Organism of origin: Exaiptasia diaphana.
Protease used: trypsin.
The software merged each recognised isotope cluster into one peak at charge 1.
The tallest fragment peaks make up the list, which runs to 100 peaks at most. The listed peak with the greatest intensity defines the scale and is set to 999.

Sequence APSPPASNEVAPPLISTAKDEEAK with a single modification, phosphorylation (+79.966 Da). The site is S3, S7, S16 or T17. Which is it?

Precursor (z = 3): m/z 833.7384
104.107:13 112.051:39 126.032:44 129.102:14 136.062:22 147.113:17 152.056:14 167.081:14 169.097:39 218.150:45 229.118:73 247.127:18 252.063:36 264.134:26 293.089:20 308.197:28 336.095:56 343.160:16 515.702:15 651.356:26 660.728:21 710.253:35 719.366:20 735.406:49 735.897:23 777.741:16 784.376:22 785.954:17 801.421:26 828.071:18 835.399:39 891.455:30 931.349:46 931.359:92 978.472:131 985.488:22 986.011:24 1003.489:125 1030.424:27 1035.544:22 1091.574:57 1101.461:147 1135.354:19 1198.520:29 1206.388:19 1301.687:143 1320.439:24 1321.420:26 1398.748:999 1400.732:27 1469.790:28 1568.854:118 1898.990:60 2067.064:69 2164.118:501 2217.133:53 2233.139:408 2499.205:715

The modified site is S3, giving APS[+79.9663]PPASNEVAPPLISTAKDEEAK. Ion(s) y18 at 1898.990, y20 at 2067.064 and y21 at 2164.118: match for S3, no match for S7. When tested against b11 at 1101.461, y13 at 1398.748 and y21 at 2164.118, the placement at S3 holds and the placement at S16 does not. A fit to b11 at 1101.461, y13 at 1398.748 and y21 at 2164.118 is obtained with S3 and not with T17.

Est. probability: 0.99
Annotation: 1398.748 y13, 2499.205 precursor, 2164.118 y21, 2233.139 y22-H3PO4, 1101.461 b11, 1301.687 y12, 978.472 y9, 1003.489 b11-H3PO4, 1568.854 y15, 931.359 b9, 229.118 internal EV, 2067.064 y20, 1898.990 y18, 1091.574 y10, 336.095 b3, 735.406 y14^2, 218.150 y2, 169.097 b2, 891.455 y8, 1198.520 b12, 1469.790 y14, 308.197 internal PPL, 1030.424 b10, 651.356 y12^2, 719.366 y6, 828.071 precursor-NH3^3, 147.113 y1, 343.160 internal NEV, 129.102 y1-H2O